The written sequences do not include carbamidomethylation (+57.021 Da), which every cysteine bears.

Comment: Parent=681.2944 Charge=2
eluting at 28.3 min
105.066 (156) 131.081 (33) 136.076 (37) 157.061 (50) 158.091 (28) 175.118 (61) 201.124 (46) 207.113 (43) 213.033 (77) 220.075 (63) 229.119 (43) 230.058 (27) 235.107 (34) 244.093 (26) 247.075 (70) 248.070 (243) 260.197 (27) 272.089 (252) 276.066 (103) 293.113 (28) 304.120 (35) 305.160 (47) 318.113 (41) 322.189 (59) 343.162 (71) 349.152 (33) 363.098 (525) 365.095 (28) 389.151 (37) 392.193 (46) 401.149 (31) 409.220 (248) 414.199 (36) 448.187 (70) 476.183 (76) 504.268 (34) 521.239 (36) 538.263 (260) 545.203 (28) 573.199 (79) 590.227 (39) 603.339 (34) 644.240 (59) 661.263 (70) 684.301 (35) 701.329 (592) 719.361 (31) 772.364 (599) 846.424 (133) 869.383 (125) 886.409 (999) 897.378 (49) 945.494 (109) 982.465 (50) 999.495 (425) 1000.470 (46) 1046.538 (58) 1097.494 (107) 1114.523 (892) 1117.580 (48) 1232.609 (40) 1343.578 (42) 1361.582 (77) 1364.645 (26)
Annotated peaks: 886.409 = y7, 1114.523 = y9, 772.364 = y6, 701.329 = y5, 363.098 = b3, 999.495 = y8, 538.263 = y4, 409.220 = y3, 248.070 = b2, 869.383 = y7-NH3, 1097.494 = y9-NH3, 276.066 = int. CD, 573.199 = b5-NH3, 1361.582 = precursor, 476.183 = b4, 343.162 = int. DLN, 448.187 = a4, 661.263 = b6, 220.075 = a2, 175.118 = y1, 322.189 = y2, 644.240 = b6-NH3, 982.465 = y8-NH3, 305.160 = y2-NH3, 201.124 = int. DL-CO, 392.193 = y3-NH3, 207.113 = int. AY-CO, 229.119 = int. DL, 590.227 = b5, 136.076 = imm Y, 389.151 = int. CDL, 521.239 = y4-NH3, 414.199 = int. DLNA, 684.301 = y5-NH3, 235.107 = int. AY, 349.152 = int. NAY, 158.091 = y1-NH3, 293.113 = int. YE, 230.058 = b2-H2O
Best match: SCDLNAYESFR - 99%
Elemental formula: C57H84N16O21S
Error: +1.8 ppm
Intensity explained: 81%
Backbone bonds with an ion: 9 of 10
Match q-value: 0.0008

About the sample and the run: Sample origin: Schistosoma haematobium. Adult/egg ES from 72 h serum-free Basch culture, tegument by freeze/thaw/vortex, SEA by urea/SDS lysis; OFFGEL fractionation (24 fractions) or in-solution trypsin digest; C18 nanoLC, TripleTOF 5600 DDA (IDA, top 20). Sample conditions: strain: Egyptian strain. Digestion: trypsin. Analysis was carried out on TripleTOF 5600.